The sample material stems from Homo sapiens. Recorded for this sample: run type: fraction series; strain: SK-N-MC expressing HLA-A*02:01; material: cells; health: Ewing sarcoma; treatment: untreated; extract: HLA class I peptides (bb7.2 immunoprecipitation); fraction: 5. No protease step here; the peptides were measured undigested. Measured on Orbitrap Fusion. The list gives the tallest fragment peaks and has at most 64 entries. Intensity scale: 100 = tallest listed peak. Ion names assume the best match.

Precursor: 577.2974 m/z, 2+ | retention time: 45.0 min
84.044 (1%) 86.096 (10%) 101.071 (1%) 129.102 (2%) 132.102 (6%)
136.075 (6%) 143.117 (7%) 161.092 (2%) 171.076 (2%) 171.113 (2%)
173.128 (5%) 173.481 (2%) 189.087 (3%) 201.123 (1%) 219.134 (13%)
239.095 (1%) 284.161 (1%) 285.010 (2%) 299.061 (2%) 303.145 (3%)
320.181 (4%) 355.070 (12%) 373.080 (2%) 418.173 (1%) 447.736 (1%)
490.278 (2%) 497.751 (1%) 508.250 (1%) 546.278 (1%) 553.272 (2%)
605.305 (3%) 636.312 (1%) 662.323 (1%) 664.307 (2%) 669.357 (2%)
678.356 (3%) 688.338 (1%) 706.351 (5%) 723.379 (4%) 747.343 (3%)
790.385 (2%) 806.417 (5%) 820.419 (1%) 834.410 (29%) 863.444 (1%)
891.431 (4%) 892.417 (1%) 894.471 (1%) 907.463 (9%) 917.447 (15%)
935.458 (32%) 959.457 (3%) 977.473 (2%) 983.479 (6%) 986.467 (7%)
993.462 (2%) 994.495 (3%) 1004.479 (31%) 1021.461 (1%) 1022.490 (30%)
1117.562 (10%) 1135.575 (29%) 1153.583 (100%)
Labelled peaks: 132.102 is y(1), 219.134 is y(2), 320.181 is y(3), 820.419 is y(7), 983.479 is y(8), 171.113 is b(2), 490.278 is b(4), 605.305 is b(5), 706.351 is b(6), 834.410 is b(7), 935.458 is b(8), 1022.490 is b(9), 201.123 is y(2)-18, 688.338 is b(6)-18, 917.447 is b(8)-18, 1004.479 is b(9)-18, 143.117 is a(2), 678.356 is a(6), 806.417 is a(7), 907.463 is a(8), 994.495 is a(9), 1153.583 is prec, 161.092 is internal TS-28, 171.076 is internal TS-18, 189.087 is internal TS, 84.044 is Imm-Q-17, 86.096 is Imm-L/I, 101.071 is Imm-Q, 136.075 is Imm-Y
Call: GLYRDTQTSI (confidence 0.99)
Formula: C49H80N14O18
Monoisotopic mass: 1152.5775 Da
Precursor mass error: +2.4 ppm
Intensity explained: 74%
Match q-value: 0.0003
Precursor neutral mass: 1152.580 Da